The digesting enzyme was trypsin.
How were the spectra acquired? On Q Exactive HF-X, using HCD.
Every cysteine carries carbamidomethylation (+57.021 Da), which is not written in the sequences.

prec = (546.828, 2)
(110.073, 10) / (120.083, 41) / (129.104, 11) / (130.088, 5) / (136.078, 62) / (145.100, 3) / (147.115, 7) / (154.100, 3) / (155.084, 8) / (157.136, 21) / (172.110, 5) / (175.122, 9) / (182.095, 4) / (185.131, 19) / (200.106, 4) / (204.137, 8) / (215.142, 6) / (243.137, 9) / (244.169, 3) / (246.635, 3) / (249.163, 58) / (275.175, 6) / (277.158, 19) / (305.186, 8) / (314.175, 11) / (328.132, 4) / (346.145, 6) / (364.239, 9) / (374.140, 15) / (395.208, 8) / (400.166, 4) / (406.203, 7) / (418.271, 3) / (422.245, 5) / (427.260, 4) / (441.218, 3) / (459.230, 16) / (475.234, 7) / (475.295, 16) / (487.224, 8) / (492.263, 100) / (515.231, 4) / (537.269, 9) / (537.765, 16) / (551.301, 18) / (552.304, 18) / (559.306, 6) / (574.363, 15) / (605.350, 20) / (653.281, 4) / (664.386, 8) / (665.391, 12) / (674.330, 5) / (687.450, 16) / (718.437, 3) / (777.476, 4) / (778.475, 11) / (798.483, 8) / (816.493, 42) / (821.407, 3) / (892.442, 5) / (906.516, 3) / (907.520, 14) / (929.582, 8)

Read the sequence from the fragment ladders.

A precursor at m/z 546.828 with charge 2+ means a neutral mass of 1091.641 Da.

y ladder from the C-terminus, baseline water + proton = 19.018:
y1 147.115: +128.097 = K
y3 305.186: +158.071 = a gap, perhaps A + S, or G + T
y4 418.271: +113.085 = L/I
y5 475.295: +57.024 = G
y6 574.363: +99.068 = V
y7 687.450: +113.087 = L/I
y8 816.493: +129.043 = E
y9 929.582: +113.089 = L/I
Spacing between the final y ion and MH+: 163.07 = Y

b ladder from the N-terminus, baseline proton = 1.007:
b2 277.158: +276.151 = a gap, perhaps L/I + Y
b3 406.203: +129.045 = E

Result: YLELVGL(158.071 Da)K, incomplete where a mass is shown. I and L are not distinguished.

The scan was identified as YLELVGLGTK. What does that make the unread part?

- GT: calculated 158.069, observed 158.071
Total: 1091.623 Da calculated, 1091.641 Da from the precursor.

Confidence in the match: 99%
Peak labels: y1 147.115 | y3 305.186 | y4 418.271 | y5 475.295 | y6 574.363 | y7 687.450 | y8 816.493 | y9 929.582 | b2 277.158 | b3 406.203 | y1-18 129.104 | y1-17 130.088 | y8-18 798.483 | a2 249.163 | imm. Y 136.078
Another precursor seems to contribute: ALELIGVGYR, 2+, precursor 545.82. Ions: y1 175.122 | b2 185.131 | b3 314.175 | y3 395.208 | b4 427.260 | y5 551.301 | y6 664.386 | y7 777.476 | y8 906.516